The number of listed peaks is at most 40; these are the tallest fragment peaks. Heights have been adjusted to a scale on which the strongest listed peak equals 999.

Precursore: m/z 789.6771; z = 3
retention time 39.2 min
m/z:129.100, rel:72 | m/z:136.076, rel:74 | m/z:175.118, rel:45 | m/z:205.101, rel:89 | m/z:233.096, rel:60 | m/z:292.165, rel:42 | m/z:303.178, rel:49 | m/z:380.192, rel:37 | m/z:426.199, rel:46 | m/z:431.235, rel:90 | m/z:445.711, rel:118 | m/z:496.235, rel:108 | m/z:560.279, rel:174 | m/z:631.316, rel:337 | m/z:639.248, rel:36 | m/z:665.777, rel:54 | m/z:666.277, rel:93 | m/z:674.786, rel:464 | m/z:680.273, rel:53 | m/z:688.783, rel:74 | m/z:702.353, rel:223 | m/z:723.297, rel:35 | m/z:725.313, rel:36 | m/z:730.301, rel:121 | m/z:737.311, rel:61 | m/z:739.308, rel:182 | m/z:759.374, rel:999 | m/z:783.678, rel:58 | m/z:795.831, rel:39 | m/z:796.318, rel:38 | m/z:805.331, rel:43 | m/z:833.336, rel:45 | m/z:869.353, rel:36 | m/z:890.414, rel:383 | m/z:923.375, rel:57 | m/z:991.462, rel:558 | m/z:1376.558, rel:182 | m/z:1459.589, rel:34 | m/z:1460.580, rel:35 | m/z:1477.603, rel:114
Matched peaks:
  175.118 y1
  303.178 y2
  431.235 y3
  560.279 y4
  631.316 y5
  702.353 y6
  759.374 y7
  380.192 y7 2+
  890.414 y8
  445.711 y8 2+
  991.462 y9
  496.235 y9 2+
  292.165 b2
  737.311 b6
  923.375 b8
  639.248 b11 2+
  1376.558 b12
  688.783 b12 2+
  1477.603 b13
  739.308 b13 2+
  833.336 b15 2+
  680.273 b12-NH3 2+
  1459.589 b13-H2O
  1460.580 b13-NH3
  730.301 b13-H2O 2+
  796.318 b14-NH3 2+
  783.678 prec-H2O 3+
  205.101 int. TM-CO
  233.096 int. TM
  136.076 immonium Y
Peptide call: YKDSNEGEQN[Ammonia-loss]EVTMGAAEQQR, low; else YKDSNEGEQ[Ammonia-loss]NEVTMGAAEQQR, very low
Localization is not certain.
Observed mass: 2366.009 Da

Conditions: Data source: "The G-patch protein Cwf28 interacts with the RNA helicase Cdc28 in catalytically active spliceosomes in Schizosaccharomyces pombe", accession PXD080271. Material from Schizosaccharomyces pombe was analysed. Conditions of this sample: strain: h- cwf28-TAP::KanMX4; genotype: Cwf28 C-terminally TAP-tagged; material: tandem affinity purification eluate from cells; treatment: bait: Cwf28-TAP; medium: YE + 5S, 32 °C; extract: tandem affinity purification, tryptic digest. Proteins were proteolysed with trypsin. For these measurements the instrument was LTQ Orbitrap Elite and fragmentation was done by HCD.